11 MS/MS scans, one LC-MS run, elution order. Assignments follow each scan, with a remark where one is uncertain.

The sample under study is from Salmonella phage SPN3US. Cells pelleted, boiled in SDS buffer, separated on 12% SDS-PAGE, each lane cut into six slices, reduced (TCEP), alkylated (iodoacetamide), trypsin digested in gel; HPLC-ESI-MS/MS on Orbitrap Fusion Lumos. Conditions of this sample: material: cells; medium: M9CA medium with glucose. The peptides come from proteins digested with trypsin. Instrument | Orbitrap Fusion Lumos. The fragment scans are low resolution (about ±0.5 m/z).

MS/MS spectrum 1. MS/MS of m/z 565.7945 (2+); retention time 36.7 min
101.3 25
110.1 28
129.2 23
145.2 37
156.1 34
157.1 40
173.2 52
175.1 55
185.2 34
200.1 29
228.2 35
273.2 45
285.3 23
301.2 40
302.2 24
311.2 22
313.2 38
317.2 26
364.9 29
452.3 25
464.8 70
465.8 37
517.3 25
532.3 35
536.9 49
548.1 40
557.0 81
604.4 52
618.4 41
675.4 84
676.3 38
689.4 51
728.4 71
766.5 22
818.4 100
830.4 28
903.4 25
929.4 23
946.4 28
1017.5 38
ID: unidentified
Measured neutral mass: 1129.574 Da

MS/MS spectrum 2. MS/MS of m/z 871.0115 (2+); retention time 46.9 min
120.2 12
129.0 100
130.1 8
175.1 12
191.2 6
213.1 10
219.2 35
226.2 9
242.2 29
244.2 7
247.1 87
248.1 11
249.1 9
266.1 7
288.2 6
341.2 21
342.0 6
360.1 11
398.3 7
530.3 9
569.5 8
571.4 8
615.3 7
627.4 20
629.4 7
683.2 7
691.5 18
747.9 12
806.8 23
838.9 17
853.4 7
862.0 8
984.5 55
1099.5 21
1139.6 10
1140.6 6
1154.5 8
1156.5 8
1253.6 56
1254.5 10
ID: VFIKPGNGK[Carboxymethyl]IVINQR (70%)
Measured neutral mass: 1740.008 Da
Ions assigned: 120.2 imm F | 175.1 y1 | 219.2 a2 | 247.1 b2 | 360.1 b3 | 398.3 b8-H2O++ | 530.3 y4 | 627.4 y11++ | 629.4 y5 | 691.5 y12++ | 747.9 y13++ | 862.0 precursor-H2O++ | 1099.5 y9 | 1139.6 y10-NH3 | 1140.6 y10-NH3 isotope | 1156.5 y10 | 1253.6 y11 | 1254.5 y11 isotope

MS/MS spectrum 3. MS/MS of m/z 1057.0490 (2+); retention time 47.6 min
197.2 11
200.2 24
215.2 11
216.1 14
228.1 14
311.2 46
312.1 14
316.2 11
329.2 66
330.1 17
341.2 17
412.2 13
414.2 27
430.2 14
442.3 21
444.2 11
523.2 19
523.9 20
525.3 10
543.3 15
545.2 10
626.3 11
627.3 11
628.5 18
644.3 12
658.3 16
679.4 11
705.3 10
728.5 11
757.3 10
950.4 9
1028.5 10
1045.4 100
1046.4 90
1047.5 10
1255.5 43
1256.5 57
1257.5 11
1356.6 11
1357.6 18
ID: ITNITDVTPIPHN[Ammonia-loss]GC[Carbamidomethyl]RPPK (70%)
Measured neutral mass: 2112.083 Da
Ions assigned: 197.2 b2-H2O | 215.2 b2 | 311.2 b3-H2O | 329.2 b3 | 341.2 y3 | 414.2 a4 | 442.3 b4 | 523.2 y9++ | 525.3 b5-H2O | 543.3 b5 | 628.5 y11++ | 658.3 b6 | 728.5 y13++ | 757.3 b7 | 1028.5 y9-NH3 | 1045.4 y9 | 1255.5 y11 | 1356.6 y12

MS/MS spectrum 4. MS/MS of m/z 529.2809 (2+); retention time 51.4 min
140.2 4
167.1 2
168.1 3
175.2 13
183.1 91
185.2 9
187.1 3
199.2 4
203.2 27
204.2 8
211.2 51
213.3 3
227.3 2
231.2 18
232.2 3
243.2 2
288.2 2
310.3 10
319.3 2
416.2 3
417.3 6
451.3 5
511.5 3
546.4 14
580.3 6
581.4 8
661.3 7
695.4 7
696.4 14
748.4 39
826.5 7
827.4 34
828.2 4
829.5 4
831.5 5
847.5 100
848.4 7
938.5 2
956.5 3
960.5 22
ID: PIVSDELER (99%)
Calculated mass: 1056.5451 Da
Share of listed intensity explained: 65%
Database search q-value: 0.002
Measured neutral mass: 1056.547 Da
Ions assigned: 175.2 y1 | 183.1 a2 | 211.2 b2 | 310.3 b3 | 417.3 y3 | 546.4 y4 | 661.3 y5 | 748.4 y6 | 829.5 y7-H2O | 847.5 y7 | 848.4 y7 isotope | 960.5 y8

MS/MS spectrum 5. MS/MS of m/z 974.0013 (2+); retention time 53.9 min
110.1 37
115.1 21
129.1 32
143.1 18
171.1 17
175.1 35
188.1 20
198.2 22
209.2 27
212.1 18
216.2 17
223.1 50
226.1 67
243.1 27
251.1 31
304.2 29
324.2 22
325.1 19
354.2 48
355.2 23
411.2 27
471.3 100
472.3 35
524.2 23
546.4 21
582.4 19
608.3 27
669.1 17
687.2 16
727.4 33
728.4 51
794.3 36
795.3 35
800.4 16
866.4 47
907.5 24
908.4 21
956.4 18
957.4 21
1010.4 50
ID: NTPQQGINWIGEHPNIK isolated at M+1 (90%)
Calculated mass: 1944.9806 Da
Share of listed intensity explained: 35%
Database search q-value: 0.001
Measured neutral mass: 1945.988 Da (M+1 peak)
Ions assigned: 110.1 imm H | 129.1 y1-H2O | 188.1 a2 | 198.2 b2-H2O | 216.2 b2 | 243.1 y2-NH3 | 471.3 y4 | 472.3 y4 isotope | 608.3 y5 or b6-H2O | 794.3 y7 | 866.4 y15++ | 907.5 y8

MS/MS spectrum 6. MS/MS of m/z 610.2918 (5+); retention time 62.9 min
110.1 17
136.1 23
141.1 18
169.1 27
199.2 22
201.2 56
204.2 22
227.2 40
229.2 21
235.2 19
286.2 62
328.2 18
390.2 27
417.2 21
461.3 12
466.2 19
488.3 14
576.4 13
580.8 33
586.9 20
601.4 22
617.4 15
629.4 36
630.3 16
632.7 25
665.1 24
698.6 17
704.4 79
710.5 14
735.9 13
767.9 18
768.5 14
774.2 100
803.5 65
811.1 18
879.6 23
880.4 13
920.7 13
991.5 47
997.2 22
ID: APAPEYVPETPHHSDWQRPSFHFEGK isolated at M+1 (80%) / APAPEYVPETPHHSDWQ[Deamidated]RPSFHFEGK (5%)
Measured neutral mass: 3046.423 Da (M+1 peak)
Ions assigned, assuming the first: 110.1 imm H | 136.1 imm Y | 141.1 a2 | 169.1 b2 | 204.2 y2 | 466.2 b5 | 586.9 y14+++ | 601.4 a6 | 617.4 y5 | 629.4 b6 | 630.3 b6 isotope | 632.7 y15+++ | 698.6 y17+++ | 774.2 y19+++ | 811.1 y13++ | 879.6 y14++

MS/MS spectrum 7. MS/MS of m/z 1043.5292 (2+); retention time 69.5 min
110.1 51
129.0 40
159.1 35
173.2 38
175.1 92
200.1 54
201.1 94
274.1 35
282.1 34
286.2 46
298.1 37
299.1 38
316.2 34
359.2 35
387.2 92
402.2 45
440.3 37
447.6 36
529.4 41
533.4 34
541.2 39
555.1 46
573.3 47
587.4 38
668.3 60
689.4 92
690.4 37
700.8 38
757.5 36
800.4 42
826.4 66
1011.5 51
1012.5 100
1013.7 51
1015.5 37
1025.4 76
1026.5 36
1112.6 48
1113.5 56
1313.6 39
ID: AEGEVSLSSLTGQHGVMQVR isolated at M+1 (99%)
Calculated mass: 2084.0321 Da
Share of listed intensity explained: 48%
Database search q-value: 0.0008
Measured neutral mass: 2085.044 Da (M+1 peak)
Ions assigned: 110.1 imm H | 173.2 a2 | 175.1 y1 | 201.1 b2 | 274.1 y2 | 359.2 a4 | 387.2 b4 | 402.2 y3 | 533.4 y4 | 573.3 b6 | 668.3 b7-H2O | 689.4 y6 | 690.4 y6 isotope | 800.4 y15++ | 826.4 y7 | 1011.5 y9 | 1112.6 y10

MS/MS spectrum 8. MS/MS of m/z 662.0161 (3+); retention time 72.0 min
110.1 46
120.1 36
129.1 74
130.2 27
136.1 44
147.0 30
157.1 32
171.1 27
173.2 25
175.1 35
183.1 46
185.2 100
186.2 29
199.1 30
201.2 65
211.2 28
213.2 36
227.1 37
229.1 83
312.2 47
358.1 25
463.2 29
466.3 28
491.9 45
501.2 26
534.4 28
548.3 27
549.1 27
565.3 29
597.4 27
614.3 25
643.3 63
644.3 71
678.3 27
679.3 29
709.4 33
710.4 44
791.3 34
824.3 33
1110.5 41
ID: LGEFHHFNLPLLVGM[Oxidation]SR isolated at M+1 (98%)
Calculated mass: 1982.0196 Da
Share of listed intensity explained: 28%
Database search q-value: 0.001
Measured neutral mass: 1983.026 Da (M+1 peak)
Ions assigned: 110.1 imm H | 120.1 imm F | 157.1 y1-H2O | 171.1 b2 | 175.1 y1 | 466.3 y4 | 491.9 b8++ | 501.2 y9++ | 548.3 b9++ or y5-NH3 | 565.3 y5 | 678.3 y6 | 710.4 b12++ | 791.3 y7

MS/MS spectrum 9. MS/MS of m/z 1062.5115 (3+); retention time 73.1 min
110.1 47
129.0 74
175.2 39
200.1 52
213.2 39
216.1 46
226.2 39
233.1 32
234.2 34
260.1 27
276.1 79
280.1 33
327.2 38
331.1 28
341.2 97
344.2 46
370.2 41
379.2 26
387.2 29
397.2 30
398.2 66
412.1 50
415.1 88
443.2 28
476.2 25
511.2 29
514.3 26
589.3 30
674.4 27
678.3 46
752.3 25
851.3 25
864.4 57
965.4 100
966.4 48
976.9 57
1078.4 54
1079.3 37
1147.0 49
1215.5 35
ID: SGAQAVC[Carbamidomethyl]FAPDKPQADVINHLTGEAMAETR isolated at M+1 (99%)
Calculated mass: 3183.5077 Da
Share of listed intensity explained: 58%
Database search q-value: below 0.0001
Measured neutral mass: 3184.513 Da (M+1 peak)
Ions assigned: 110.1 imm H | 175.2 y1 | 216.1 b3 | 276.1 y2 | 344.2 b4 | 387.2 y3-H2O or a5 | 397.2 b5-H2O | 398.2 b5-NH3 | 415.1 b5 | 476.2 y4 | 514.3 b6 | 674.4 b7 | 678.3 y6 | 864.4 y8 | 965.4 y9 | 966.4 y9 isotope | 976.9 y18++ | 1078.4 y10 | 1079.3 y10 isotope | 1147.0 y21++ | 1215.5 y11

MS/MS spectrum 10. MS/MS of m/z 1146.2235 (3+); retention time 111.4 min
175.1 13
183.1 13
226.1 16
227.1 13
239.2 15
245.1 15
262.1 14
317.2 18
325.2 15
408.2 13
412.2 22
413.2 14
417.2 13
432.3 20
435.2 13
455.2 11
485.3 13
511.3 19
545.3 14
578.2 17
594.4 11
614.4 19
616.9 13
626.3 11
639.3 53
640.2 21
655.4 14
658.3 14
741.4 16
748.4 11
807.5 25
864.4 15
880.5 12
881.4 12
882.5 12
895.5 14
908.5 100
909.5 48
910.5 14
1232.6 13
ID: [Delta:H(2)C(2)]-RAAGEQPATPQVTAEDASASLAELLNAGLGGSDNE (40%)
Measured neutral mass: 3435.649 Da
Ions assigned: 183.1 b1 | 226.1 a2 | 245.1 y2-NH3 | 262.1 y2 | 325.2 b3 | 511.3 b5 | 578.2 y6 | 616.9 b12++ | 639.3 b6 | 640.2 b6 isotope | 748.4 y8 | 807.5 b8 | 880.5 a9 | 908.5 b9 | 909.5 b9 isotope | 1232.6 b12

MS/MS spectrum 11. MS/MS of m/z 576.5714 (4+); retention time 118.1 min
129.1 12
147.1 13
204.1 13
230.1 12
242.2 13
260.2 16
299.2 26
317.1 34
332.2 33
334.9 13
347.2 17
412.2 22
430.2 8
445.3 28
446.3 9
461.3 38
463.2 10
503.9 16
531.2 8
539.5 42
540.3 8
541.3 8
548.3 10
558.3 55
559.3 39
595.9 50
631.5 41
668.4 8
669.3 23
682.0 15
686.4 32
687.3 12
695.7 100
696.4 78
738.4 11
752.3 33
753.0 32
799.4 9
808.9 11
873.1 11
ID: RTYDIYHGALAELIQLLGAGK isolated at M+1 (99%)
Calculated mass: 2301.2481 Da
Share of listed intensity explained: 58%
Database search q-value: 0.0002
Measured neutral mass: 2302.256 Da (M+1 peak)
Ions assigned: 129.1 a1 or y1-H2O | 147.1 y1 | 204.1 y2 | 230.1 a2 | 332.2 y4 | 445.3 y5 | 446.3 y5 isotope | 503.9 b8++ | 539.5 b9++ | 541.3 y6-NH3 | 548.3 y11-NH3++ or y11-H2O++ | 558.3 y6 | 595.9 b10++ | 631.5 b11++ | 668.4 y7-H2O or y14-H2O++ | 686.4 y7 | 687.3 y7 isotope | 695.7 b12++ | 752.3 b13++ | 799.4 y8 | 808.9 b14++ | 873.1 b15++